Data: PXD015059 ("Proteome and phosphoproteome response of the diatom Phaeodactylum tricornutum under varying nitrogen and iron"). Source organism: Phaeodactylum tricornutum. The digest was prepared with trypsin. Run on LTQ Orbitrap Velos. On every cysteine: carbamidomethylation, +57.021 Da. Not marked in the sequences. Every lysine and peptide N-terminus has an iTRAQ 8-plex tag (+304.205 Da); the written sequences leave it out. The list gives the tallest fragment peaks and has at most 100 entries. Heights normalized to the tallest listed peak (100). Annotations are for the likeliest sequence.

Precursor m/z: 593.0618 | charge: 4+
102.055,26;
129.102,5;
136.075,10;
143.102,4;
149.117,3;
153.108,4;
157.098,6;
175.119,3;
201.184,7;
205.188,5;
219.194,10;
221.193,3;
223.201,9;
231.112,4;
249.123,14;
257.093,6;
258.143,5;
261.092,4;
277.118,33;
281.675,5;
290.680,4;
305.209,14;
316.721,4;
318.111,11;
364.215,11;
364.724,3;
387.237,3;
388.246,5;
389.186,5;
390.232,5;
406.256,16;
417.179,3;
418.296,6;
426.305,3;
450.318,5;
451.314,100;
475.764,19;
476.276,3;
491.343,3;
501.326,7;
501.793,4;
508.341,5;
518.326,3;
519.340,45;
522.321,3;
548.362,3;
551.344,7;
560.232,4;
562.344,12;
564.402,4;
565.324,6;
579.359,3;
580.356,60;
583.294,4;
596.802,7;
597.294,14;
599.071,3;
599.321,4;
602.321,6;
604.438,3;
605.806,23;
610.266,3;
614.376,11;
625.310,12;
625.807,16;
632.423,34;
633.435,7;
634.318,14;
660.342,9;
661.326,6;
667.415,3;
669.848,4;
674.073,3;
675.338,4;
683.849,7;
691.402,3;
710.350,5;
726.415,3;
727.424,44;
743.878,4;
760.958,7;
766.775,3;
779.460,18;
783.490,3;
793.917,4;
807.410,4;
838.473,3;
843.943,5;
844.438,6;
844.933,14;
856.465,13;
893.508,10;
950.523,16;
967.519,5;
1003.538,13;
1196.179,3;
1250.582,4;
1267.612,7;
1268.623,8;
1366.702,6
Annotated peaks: y1 +K at 451.314, y2 +E at 580.356, y2^2+ at 290.680, y3 +F at 727.424, y3^2+ at 364.215, y4 +E at 856.465, y5 +F at 1003.538, y9^2+ at 710.350, b1 +T at 406.256, b2 +I at 519.340, b3 +I at 632.423, b4 +M(+15.99) at 779.460, b5 +N at 893.508, b6 +G at 950.523, b9 +PM(+31.99)G at 1267.612, b10 +V at 1366.702, y2-18 at 562.344, y2-18^2+ at 281.675, b2-18 at 501.326, b9-17 at 1250.582, a2 at 491.343, a3 at 604.438, internal-FE-28 at 249.123, internal-FE at 277.118, internal-GPM(+31.99) at 318.111, internal-PM(+31.99)GV at 417.179, imm E at 102.055, tag ion at 305.209, b9 13C at 1268.623
Match: TIIM(+15.99)NGPM(+31.99)GVFEFEK [90%]
Calculated mass: 2368.2268 Da | Error: -3.7 ppm | Explained intensity: 56% | Bonds covered: 12 of 14 | Residues the ladder does not order: P7-G9